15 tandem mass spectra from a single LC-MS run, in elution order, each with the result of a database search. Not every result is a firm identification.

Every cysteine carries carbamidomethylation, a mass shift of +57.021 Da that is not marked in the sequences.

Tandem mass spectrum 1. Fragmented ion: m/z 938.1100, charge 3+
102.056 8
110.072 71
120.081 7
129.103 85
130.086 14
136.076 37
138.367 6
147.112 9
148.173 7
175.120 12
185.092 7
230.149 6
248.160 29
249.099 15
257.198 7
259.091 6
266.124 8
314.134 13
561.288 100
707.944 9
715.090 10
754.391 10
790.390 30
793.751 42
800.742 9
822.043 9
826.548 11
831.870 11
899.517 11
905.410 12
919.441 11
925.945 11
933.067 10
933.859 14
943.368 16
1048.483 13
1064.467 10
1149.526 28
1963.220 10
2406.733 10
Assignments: 147.112 y1+ +K, 248.160 y2+ +T, 561.288 y5+ +PSE, 790.390 y7+ +TQ, 919.441 y8+ +E, 1048.483 y9+ +E, 1149.526 y10+ +T, 257.198 b2+ +KK, 129.103 b2++, 130.086 y1-NH3+, 230.149 y2-H2O+, 185.092 int(PS), 259.091 int(EE), 314.134 int(PSE), 102.056 Imm-E, 120.081 Imm-F
Interpretation: KKKPFM[+15.9949]LDEEGDTQTEETQPSETK
How sure: 0.90
Other contenders: none
Formula: C118H190N30O47S
Bond coverage: 8 of 23
Protein match: Eukaryotic translation initiation factor 2 subunit 2 (EIF2S2, P20042)
Precursor neutral mass: 2811.308 Da

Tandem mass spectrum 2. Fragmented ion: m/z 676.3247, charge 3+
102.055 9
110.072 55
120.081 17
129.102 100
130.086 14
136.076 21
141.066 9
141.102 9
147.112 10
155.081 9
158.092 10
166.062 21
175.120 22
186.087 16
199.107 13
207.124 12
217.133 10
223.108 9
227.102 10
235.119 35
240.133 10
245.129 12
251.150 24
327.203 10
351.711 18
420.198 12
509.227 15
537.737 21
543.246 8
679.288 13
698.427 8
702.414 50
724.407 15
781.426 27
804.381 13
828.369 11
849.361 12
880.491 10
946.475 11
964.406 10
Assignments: 147.112 y1+ +K, 702.414 y6+, 351.711 y6++, 946.475 y8+ +ED, 804.381 y14++, 186.087 b2+ +AN, 420.198 b4+ +PH, 129.102 y1-H2O+, 130.086 y1-NH3+, 964.406 b9-H2O+, 158.092 a2+, 327.203 int(PTK), 102.055 Imm-E, 110.072 Imm-H, 120.081 Imm-F
Interpretation: ANPHPFACSVEDPTKQTK
How sure: 0.90
Other contenders: none
Formula: C87H135N25O29S
Bond coverage: 5 of 17
Protein match: Sorting nexin-33 (SNX33, Q8WV41)
Precursor neutral mass: 2025.952 Da

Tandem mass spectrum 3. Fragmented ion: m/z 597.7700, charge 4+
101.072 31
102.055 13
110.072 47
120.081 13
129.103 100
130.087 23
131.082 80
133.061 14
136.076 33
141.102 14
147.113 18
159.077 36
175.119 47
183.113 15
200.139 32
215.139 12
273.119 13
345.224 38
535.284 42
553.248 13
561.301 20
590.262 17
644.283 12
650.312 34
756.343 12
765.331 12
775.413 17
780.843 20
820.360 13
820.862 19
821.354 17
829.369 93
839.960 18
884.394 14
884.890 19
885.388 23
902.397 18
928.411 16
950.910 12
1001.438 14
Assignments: 175.119 y1+ +R, 535.284 y5+, 650.312 y6+ +D, 765.331 y7+ +D, 902.397 y8+ +H, 644.283 y11++ +NRD, 780.843 y13++ +SW, 829.369 y14++ +P, 553.248 y14+++, 950.910 y16++ +DQ, 1001.438 y17++ +T, 159.077 b2+ +SA, 273.119 b3+ +N, 884.394 y8-H2O+, 820.360 y14-H2O++, 820.862 y14-NH3++, 884.890 y15-NH3++, 131.082 a2+, 215.139 int(LT), 756.343 int(PSWNRD), 101.072 Imm-Q, 110.072 Imm-H, 885.388 y15-NH3++ isotope
Interpretation: SANLTDQPSWNRDHDDTASTR with an M+1 precursor
How sure: 0.90
Other contenders: none
Formula: C96H147N33O39
Bond coverage: 12 of 20
Protein match: Homeobox protein Meis1 (MEIS1, O00470)
Precursor neutral mass: 2387.051 Da (M+1 peak)

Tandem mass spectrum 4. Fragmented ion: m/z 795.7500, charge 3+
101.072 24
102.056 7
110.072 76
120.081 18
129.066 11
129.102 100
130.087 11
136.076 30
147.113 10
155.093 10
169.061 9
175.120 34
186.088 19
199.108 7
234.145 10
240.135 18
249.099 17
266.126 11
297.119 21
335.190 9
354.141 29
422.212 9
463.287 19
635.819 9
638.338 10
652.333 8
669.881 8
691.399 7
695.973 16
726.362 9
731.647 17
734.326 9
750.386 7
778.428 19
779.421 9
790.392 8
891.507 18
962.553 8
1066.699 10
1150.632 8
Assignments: 147.113 y1+ +K, 234.145 y2+ +S, 335.190 y3+ +T, 463.287 y4+ +K, 691.399 y6+ +VE, 778.428 y7+ +S, 891.507 y8+ +L, 962.553 y9+ +A, 1150.632 y11+ +ST, 129.102 y1-H2O+, 130.087 y1-NH3+, 169.061 b2-H2O+, 297.119 b3-H2O+, 354.141 b4-H2O+, 790.392 b8-NH3+, 102.056 a1+, 186.088 int(GQ), 101.072 Imm-Q, 110.072 Imm-H
Interpretation: EGQGLGKHEQGLSTALSVEKTSK with an M+1 precursor
How sure: 0.70
Other contenders: EGQGLGKHEQ[+0.9840]GLSTALSVEKTSK (prob. 0.20)
The 1 Da shift has two readings: isotope or deamidation.
Protein match: Splicing factor 45 (RBM17, Q96I25)
Precursor neutral mass: 2384.228 Da (M+1 peak)

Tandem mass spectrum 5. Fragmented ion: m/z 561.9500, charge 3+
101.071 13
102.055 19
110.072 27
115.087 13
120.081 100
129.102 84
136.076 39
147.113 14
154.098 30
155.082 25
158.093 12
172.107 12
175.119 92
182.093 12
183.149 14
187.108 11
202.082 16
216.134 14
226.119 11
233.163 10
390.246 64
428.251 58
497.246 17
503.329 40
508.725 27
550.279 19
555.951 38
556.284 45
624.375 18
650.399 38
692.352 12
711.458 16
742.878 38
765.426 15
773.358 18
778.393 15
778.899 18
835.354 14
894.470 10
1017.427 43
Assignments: 175.119 y1+ +R, 390.246 y3+ +SK, 503.329 y4+ +I, 650.399 y5+ +F, 765.426 y6+ +D, 894.470 y7+ +E, 692.352 y11++, 742.878 y12++ +T, 778.393 y13++ +A, 158.093 y1-NH3+, 182.093 b2-H2O+, 497.246 b5-NH3+, 773.358 b7-NH3+, 1017.427 b9-NH3+, 508.725 b9-H2O++, 101.071 a1+, 172.107 a2+, 555.951 precursor-H2O+++, 556.284 precursor-NH3+++, 216.134 int(SK), 102.055 Imm-E, 120.081 Imm-F, 778.899 y13++ isotope
Interpretation: QATGRFEEDFISKR
How sure: 0.90
Other contenders: none
Formula: C73H114N22O24
Bond coverage: 9 of 13
Protein match: Sorting nexin-18 (SNX18, Q96RF0)
Precursor neutral mass: 1682.828 Da

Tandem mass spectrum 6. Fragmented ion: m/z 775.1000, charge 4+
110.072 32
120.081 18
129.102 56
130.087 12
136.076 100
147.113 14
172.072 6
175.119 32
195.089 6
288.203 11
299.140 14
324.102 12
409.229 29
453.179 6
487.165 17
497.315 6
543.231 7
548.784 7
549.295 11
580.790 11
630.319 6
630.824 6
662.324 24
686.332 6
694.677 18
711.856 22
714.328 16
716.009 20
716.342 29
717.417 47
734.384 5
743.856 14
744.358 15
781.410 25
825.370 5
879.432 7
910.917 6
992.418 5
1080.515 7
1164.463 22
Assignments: 175.119 y1+ +R, 409.229 y3+ +PH, 781.410 y6+ +PM[+15.9949]K, 580.790 y10++, 662.324 y11++ +Y, 743.856 y12++ +Y, 910.917 y15++ +GNY, 714.328 b5+, 992.418 b7+ +YD, 1164.463 b9+ +GD, 717.417 y6-CH4SO+, 630.319 y11-CH4SO++, 711.856 y12-CH4SO++, 686.332 a5+, 172.072 int(GN), 195.089 int(GH), 324.102 int(CY), 487.165 int(CYY), 110.072 Imm-H, 136.076 Imm-Y, 630.824 y11-CH4SO++ isotope, 744.358 y12++ isotope
Interpretation: KVCYYYDGDIGNYYYGQGHPM[+15.9949]KPHR
How sure: 0.90
Other contenders: none
Formula: C140H193N37O40S2
Bond coverage: 10 of 24
Protein match: Histone deacetylase 2 (HDAC2, Q92769)
Precursor neutral mass: 3096.371 Da

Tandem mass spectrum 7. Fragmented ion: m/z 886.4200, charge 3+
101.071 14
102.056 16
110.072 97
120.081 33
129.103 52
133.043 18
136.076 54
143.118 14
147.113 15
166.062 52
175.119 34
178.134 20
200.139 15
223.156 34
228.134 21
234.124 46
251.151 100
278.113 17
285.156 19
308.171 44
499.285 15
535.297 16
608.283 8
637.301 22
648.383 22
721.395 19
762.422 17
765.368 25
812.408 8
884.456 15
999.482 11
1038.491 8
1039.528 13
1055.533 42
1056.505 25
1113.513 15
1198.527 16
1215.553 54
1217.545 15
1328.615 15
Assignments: 147.113 y1+ +K, 721.395 y6+, 884.456 y7+ +Y, 1055.533 y9+ +GN, 1215.553 y10+ +C, 608.283 y10++, 251.151 b2+ +LH, 308.171 b3+ +G, 535.297 b5+ +LN, 648.383 b6+ +I, 762.422 b7+ +N, 1039.528 b9+ +YN, 1328.615 b11+ +CE, 129.103 y1-H2O+, 1038.491 y9-NH3+, 1198.527 y10-NH3+, 223.156 a2+, 200.139 int(LN-CO), 228.134 int(LN), 278.113 int(NY), 285.156 int(GLN), 102.056 Imm-E, 110.072 Imm-H, 133.043 Imm-C(cam), 136.076 Imm-Y
Interpretation: LHGLNINYNCEICGNYTYRGPK with an M+1 precursor
How sure: 0.90
Other contenders: none
Formula: C115H174N34O35S2
Bond coverage: 12 of 21
Protein match: Splicing factor 3A subunit 3 (SF3A3, Q12874)
Precursor neutral mass: 2656.238 Da (M+1 peak)

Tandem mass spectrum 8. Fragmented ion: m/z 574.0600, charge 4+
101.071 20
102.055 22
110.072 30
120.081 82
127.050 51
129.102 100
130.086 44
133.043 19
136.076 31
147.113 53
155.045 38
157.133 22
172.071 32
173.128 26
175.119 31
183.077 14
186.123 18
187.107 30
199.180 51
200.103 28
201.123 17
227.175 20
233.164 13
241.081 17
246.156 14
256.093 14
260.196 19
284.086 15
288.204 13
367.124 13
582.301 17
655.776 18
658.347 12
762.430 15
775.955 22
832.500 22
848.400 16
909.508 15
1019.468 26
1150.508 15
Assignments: 147.113 y1+ +K, 260.196 y2+ +I, 762.430 y7+, 909.508 y8+ +F, 775.955 y13++, 832.500 y14++ +I, 172.071 b2+ +GN, 129.102 y1-H2O+, 130.086 y1-NH3+, 155.045 b2-NH3+, 284.086 b3-NH3+, 102.055 Imm-E, 120.081 Imm-F
Interpretation: GNEEAQ[+0.9840]IFRPLKFNTTSVIK
How sure: 0.80
Other contenders: GNEEAQIFRPLKFNTTSVIK with an M+1 precursor (prob. 0.05)
The 1 Da shift has two readings: isotope or deamidation.
Protein match: 116 kDa U5 small nuclear ribonucleoprotein component (EFTUD2, Q15029)
Precursor neutral mass: 2292.211 Da

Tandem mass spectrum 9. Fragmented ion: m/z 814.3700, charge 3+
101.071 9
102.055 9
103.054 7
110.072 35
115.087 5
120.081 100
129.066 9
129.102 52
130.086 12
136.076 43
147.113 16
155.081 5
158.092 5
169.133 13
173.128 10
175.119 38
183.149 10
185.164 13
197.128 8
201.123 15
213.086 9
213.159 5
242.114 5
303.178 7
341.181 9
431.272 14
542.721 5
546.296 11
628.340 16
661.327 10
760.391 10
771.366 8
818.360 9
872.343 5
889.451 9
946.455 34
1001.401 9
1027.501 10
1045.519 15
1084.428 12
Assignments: 147.113 y1+ +K, 431.272 y4+ +GAR, 546.296 y5+ +D, 661.327 y6+ +D, 760.391 y7+ +V, 889.451 y8+ +E, 946.455 y9+ +G, 1045.519 y10+ +V, 872.343 b8+, 1001.401 b9+ +E, 129.102 y1-H2O+, 130.086 y1-NH3+, 1027.501 y10-H2O+, 1084.428 b10-H2O+, 542.721 b10-H2O++, 101.071 int(GA-CO), 129.066 int(GA), 102.055 Imm-E, 110.072 Imm-H, 120.081 Imm-F, 136.076 Imm-Y
Interpretation: N[+0.9840]GYHGDLNETFFVGEVDDGARK
How sure: 0.80
Other contenders: NGYHGDLN[+0.9840]ETFFVGEVDDGARK (prob. 0.10)
Localization is not certain.
Protein match: Methionine aminopeptidase 1 (METAP1, P53582)
Precursor neutral mass: 2440.088 Da

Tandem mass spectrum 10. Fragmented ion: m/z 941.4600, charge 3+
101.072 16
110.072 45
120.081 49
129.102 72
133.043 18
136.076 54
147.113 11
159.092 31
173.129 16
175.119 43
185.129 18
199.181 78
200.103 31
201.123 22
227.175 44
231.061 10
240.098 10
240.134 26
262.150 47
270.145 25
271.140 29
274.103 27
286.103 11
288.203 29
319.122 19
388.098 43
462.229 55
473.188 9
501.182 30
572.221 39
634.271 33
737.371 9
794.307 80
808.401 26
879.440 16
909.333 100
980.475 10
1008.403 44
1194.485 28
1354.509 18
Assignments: 175.119 y1+ +R, 262.150 y2+ +S, 462.229 y4+ +AE, 634.271 y6+ +GD, 794.307 y7+ +C, 909.333 y8+ +D, 1008.403 y9+ +V, 1194.485 y10+ +W, 1354.509 y11+ +C, 227.175 b2+ +LL, 199.181 a2+, 173.129 int(LS-CO), 200.103 int(AQ), 201.123 int(LS), 271.140 int(AQA), 101.072 Imm-Q, 133.043 Imm-C(cam), 159.092 Imm-W
Interpretation: LLSTVAQAVKGQGTICWVDCGDAESR with an M+1 precursor
How sure: 0.90
Other contenders: none
Formula: C118H193N35O41S2
Bond coverage: 10 of 25
Protein match: Protein disulfide-isomerase A5 (PDIA5, Q14554)
Precursor neutral mass: 2821.358 Da (M+1 peak)

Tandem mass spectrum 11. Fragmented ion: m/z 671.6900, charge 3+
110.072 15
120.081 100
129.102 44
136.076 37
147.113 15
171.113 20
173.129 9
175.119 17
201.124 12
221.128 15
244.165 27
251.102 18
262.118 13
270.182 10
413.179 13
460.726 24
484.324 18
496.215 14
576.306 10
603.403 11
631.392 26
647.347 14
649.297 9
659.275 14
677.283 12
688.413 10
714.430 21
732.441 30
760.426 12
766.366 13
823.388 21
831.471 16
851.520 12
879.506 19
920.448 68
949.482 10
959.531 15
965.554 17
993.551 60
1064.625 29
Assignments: 147.113 y1+ +K, 244.165 y2+ +P, 766.366 y7+, 823.388 y8+ +G, 920.448 y9+ +P, 460.726 y9++, 484.324 b4+, 631.392 b5+ +F, 732.441 b6+ +T, 879.506 b7+ +F, 993.551 b8+ +N, 129.102 y1-H2O+, 714.430 b6-H2O+, 965.554 a8+, 262.118 int(FN), 413.179 int(PGSGN), 120.081 Imm-F, 136.076 Imm-Y
Interpretation: RTLLFTFNVPGSGNTYPK with an M+1 precursor
How sure: 0.90
Other contenders: none
Formula: C93H142N24O26
Bond coverage: 10 of 17
Protein match: PAT complex subunit CCDC47 (CCDC47, Q96A33)
Precursor neutral mass: 2012.048 Da (M+1 peak)

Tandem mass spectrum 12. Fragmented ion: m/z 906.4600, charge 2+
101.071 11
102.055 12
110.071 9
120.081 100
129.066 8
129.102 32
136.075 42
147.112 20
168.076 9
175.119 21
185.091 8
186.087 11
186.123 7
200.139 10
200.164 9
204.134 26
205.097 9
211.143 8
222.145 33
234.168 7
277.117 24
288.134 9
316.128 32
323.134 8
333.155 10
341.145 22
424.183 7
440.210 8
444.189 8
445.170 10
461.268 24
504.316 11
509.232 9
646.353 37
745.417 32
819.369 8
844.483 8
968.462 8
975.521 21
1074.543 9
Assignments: 147.112 y1+ +K, 204.134 y2+ +G, 461.268 y5+ +SGL, 646.353 y7+ +GQ, 745.417 y8+ +V, 844.483 y9+ +V, 975.521 y10+ +M, 186.087 b2+ +QG, 333.155 b3+ +F, 129.102 y1-H2O+, 186.123 y2-H2O+, 168.076 b2-H2O+, 316.128 b3-NH3+, 444.189 b4-H2O+, 445.170 b4-NH3+, 819.369 b7-NH3+, 101.071 a1+, 205.097 int(GF), 277.117 int(FE), 424.183 int(FEF), 102.055 Imm-E, 120.081 Imm-F
Interpretation: QGFEFNIMVVGQSGLGK with an M+1 precursor
How sure: 0.80
Other contenders: QGFEFN[+0.9840]IMVVGQSGLGK (prob. 0.10)
The 1 Da shift has two readings: isotope or deamidation.
Protein match: Septin-9 (SEPTIN9, Q9UHD8)
Precursor neutral mass: 1810.905 Da (M+1 peak)

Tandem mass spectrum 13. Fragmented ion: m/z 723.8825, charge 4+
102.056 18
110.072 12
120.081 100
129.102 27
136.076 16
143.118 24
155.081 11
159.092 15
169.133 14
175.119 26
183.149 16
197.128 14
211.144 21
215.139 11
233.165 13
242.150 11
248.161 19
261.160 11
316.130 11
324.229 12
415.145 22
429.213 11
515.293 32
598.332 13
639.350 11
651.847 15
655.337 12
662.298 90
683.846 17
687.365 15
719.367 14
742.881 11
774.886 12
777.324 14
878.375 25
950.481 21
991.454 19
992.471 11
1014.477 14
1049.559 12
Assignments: 175.119 y1+ +R, 515.293 y4+ +PKD, 1014.477 y8+, 655.337 y11++ +PVV, 683.846 y12++ +G, 719.367 y13++ +A, 598.332 y5-CH4SO+, 950.481 y8-CH4SO+, 651.847 y12-CH4SO++, 687.365 y13-CH4SO++, 774.886 y14-NH3++, 1049.559 b9-H2O+, 324.229 int(PLL), 429.213 int(LWE), 639.350 int(PLLWE), 102.056 Imm-E, 110.072 Imm-H, 120.081 Imm-F, 159.092 Imm-W
Interpretation: VSEPLLWELFLQAGPVVNTHM[+15.9949]PKDR
How sure: 0.90
Other contenders: none
Formula: C132H206N34O37S
Bond coverage: 6 of 24
Protein match: Splicing factor 3B subunit 4 (SF3B4, Q15427)
Precursor neutral mass: 2891.501 Da

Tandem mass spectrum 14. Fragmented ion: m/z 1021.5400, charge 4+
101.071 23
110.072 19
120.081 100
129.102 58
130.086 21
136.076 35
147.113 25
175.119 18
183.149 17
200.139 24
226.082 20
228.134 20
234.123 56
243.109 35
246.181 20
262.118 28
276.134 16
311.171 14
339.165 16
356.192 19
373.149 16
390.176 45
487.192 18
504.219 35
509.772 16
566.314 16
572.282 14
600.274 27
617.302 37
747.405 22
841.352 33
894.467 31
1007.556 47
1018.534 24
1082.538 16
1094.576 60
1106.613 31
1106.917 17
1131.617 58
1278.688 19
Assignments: 147.113 y1+ +K, 246.181 y2+ +V, 747.405 y8+, 894.467 y9+ +F, 1007.556 y10+ +L, 1106.613 y11+ +V, 1094.576 y21++, 1106.917 y32+++, 262.118 b2+ +NF, 390.176 b3+ +Q, 504.219 b4+ +N, 617.302 b5+ +I, 129.102 y1-H2O+, 130.086 y1-NH3+, 373.149 b3-NH3+, 487.192 b4-NH3+, 600.274 b5-NH3+, 234.123 a2+, 200.139 int(NI-CO), 228.134 int(NI), 243.109 int(QN), 276.134 int(FQ), 356.192 int(QNI), 101.071 Imm-Q, 110.072 Imm-H, 120.081 Imm-F
Interpretation: NFQNIFPPSATLHLSNIPPSVSEEDLKVLFSSNGGVVK with an M+1 precursor
How sure: 0.90
Other contenders: none
Formula: C185H289N47O57
Bond coverage: 12 of 37
Protein match: Polypyrimidine tract-binding protein 1 (PTBP1, P26599)
Precursor neutral mass: 4082.131 Da (M+1 peak)

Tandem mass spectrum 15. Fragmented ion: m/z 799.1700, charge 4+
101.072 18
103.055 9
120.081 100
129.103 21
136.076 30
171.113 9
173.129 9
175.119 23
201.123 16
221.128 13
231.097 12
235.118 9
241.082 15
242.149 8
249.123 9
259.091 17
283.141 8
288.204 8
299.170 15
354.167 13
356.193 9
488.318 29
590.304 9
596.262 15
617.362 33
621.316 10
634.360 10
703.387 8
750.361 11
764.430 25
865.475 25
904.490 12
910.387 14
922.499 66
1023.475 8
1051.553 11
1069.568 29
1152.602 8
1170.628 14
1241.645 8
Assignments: 175.119 y1+ +R, 288.204 y2+ +L, 488.318 y4+ +SI, 617.362 y5+ +E, 764.430 y6+ +F, 865.475 y7+ +T, 922.499 y8+ +G, 1069.568 y9+ +F, 1170.628 y10+ +T, 1241.645 y11+ +A, 259.091 b2+ +EE, 904.490 y8-H2O+, 1051.553 y9-H2O+, 1152.602 y10-H2O+, 241.082 b2-H2O+, 354.167 b3-H2O+, 596.262 b6-H2O+, 231.097 a2+, 171.113 int(LG), 173.129 int(SL-CO), 201.123 int(SL), 221.128 int(TF-CO), 242.149 int(LQ), 249.123 int(TF), 299.170 int(LGQ), 356.193 int(LGQG), 101.072 Imm-Q, 120.081 Imm-F
Interpretation: EELGQGLQGVEQKVQSLQATFGTFESILR with an M+1 precursor
How sure: 0.90
Other contenders: none
Formula: C140H226N38O47
Bond coverage: 11 of 28
Protein match: Cytoskeleton-associated protein 4 (CKAP4, Q07065)
Precursor neutral mass: 3192.651 Da (M+1 peak)

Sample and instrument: organism=Homo sapiens. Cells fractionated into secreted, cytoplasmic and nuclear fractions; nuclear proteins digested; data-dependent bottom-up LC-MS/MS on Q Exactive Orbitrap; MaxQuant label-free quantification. Experimental condition: material: primary fibroblasts; treatment: untreated control; extract: nuclear protein fraction; method: LC-MS/MS Q Exactive, data-dependent, label-free. Cleavage enzyme: trypsin. Peptide fragmentation: HCD.